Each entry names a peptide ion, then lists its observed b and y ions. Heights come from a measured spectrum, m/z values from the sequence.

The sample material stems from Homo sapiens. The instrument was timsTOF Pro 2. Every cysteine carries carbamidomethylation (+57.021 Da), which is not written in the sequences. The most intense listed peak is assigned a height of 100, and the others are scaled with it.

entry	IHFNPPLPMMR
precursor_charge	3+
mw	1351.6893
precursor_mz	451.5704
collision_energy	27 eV
Product m/z	Height (%)	annotation
251.150	42	b2
267.630	81	y4++
305.161	61	b5++
398.219	55	b3
437.200	69	y3
512.262	100	b4
534.253	89	y4
551.780	40	y9++
609.314	44	b5
620.310	40	y10++
647.337	56	y5
744.390	35	y6
819.451	87	b7
955.485	34	y8
$$$$

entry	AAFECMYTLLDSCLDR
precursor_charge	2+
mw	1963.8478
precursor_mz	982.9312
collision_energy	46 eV
Product m/z	Height (%)	annotation
290.146	16	y2
290.150	19	b3
403.230	22	y3
419.193	23	b4
563.261	12	y4
579.223	8	b5
650.293	37	y5
710.264	21	b6
765.320	59	y6
873.327	2	b7
878.404	100	y7
974.375	13	b8
991.488	49	y8
1087.459	20	b9
1092.535	36	y9
1200.543	10	b10
1255.599	36	y10
1315.570	15	b11
1386.639	9	y11
1546.670	9	y12
$$$$

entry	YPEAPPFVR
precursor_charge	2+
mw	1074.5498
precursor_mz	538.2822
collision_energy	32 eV
Product m/z	Height (%)	annotation
261.123	10	b2
390.166	16	b3
421.256	10	y3
461.203	27	b4
518.309	24	y4
558.256	8	b5
615.361	100	y5
686.398	78	y6
802.377	6	b7
815.441	67	y7
901.445	2	b8
912.494	25	y8
$$$$

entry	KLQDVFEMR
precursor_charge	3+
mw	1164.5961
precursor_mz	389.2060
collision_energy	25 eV
Product m/z	Height (%)	annotation
306.159	63	y2
370.245	47	b3
435.202	100	y3
485.272	74	b4
582.270	66	y4
584.340	5	b5
$$$$

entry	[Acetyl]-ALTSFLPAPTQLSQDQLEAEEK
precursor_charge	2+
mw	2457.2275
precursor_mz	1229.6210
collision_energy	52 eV
Product m/z	Height (%)	annotation
276.155	48	y2
328.187	36	b3
405.198	40	y3
415.219	43	b4
476.235	74	y4
562.287	86	b5
605.278	45	y5
675.371	100	b6
718.362	52	y6
772.424	64	b7
843.461	38	b8
846.420	37	y7
961.447	37	y8
1089.506	19	y9
1176.538	13	y10
1282.704	42	b12
1369.736	12	b13
1615.781	35	y14
$$$$

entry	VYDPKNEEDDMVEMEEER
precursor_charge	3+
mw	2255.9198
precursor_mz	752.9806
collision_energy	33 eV
Product m/z	Height (%)	annotation
378.166	26	b3
433.204	50	y3
461.203	48	y7++
475.219	3	b4
562.247	28	y4
603.251	23	b10++
668.772	19	b11++
693.287	20	y5
717.357	12	b6
718.306	35	b12++
822.330	100	y6
921.398	30	y7
975.442	26	b8
997.901	31	y16++
1167.466	35	y9
1205.496	26	b10
$$$$

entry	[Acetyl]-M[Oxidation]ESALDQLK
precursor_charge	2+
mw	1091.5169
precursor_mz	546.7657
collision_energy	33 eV
Product m/z	Height (%)	annotation
260.197	57	y2
319.096	59	b2
388.255	24	y3
406.128	49	b3
503.282	33	y4
616.366	40	y5
687.404	79	y6
774.436	94	y7
903.478	100	y8
$$$$

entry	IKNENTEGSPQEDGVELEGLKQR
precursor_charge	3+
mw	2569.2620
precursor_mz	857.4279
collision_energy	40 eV
Product m/z	Height (%)	annotation
544.357	44	y4
601.378	37	y5
622.336	77	y11++
721.823	59	b13++
799.413	28	y14++
799.868	81	b15++
829.405	73	b7
843.505	54	y7
972.547	89	y8
973.458	28	b9
986.485	100	y18++
1043.506	77	y19++
$$$$

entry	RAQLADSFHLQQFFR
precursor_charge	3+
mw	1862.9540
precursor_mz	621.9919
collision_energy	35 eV
Product m/z	Height (%)	annotation
322.187	4	y2
363.190	7	y5++
371.696	10	b7++
469.256	1	y3
469.288	8	b4
488.262	51	y7++
513.759	12	b9++
540.325	8	b5
561.796	20	y8++
570.301	15	b10++
597.314	27	y4
605.312	13	y9++
634.331	9	b11++
655.352	40	b6
698.344	5	y11++
698.360	10	b12++
725.373	100	y5
742.384	5	b7
754.886	9	y12++
771.894	19	b13++
818.915	10	y13++
838.457	69	y6
845.428	1	b14++
854.434	3	y14++
889.453	52	b8
975.516	15	y7
1026.512	15	b9
1122.584	17	y8
1139.596	5	b10
1209.616	6	y9
1324.643	10	y10
1395.680	5	y11
1395.713	5	b12
$$$$

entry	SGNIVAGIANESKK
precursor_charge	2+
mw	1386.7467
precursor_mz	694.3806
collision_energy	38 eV
Product m/z	Height (%)	annotation
259.104	74	b3
372.188	100	b4
471.256	18	b5
491.282	69	y4
605.325	59	y5
676.362	56	y6
789.446	78	y7
846.468	60	y8
917.505	64	y9
1016.573	57	y10
1026.521	8	b11
1113.553	65	b12
$$$$

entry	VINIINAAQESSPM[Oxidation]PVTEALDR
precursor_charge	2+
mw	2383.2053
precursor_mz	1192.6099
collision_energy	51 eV
Product m/z	Height (%)	annotation
440.287	78	b4
603.310	100	y5
704.357	28	y6
809.488	43	b8
900.479	78	y8
937.547	21	b9
1144.567	45	y10
1646.769	97	y15
$$$$

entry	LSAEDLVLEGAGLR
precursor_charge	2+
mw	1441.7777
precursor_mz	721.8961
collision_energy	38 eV
Product m/z	Height (%)	annotation
272.160	9	b3
345.224	9	y3
401.203	16	b4
416.262	11	y4
473.283	35	y5
516.230	48	b5
602.326	46	y6
629.314	29	b6
715.410	100	y7
728.383	12	b7
814.478	75	y8
841.467	12	b8
927.562	29	y9
970.509	6	b9
1042.589	19	y10
1098.568	6	b11
1155.589	7	b12
1171.632	9	y11
1242.669	8	y12
1329.701	7	y13
$$$$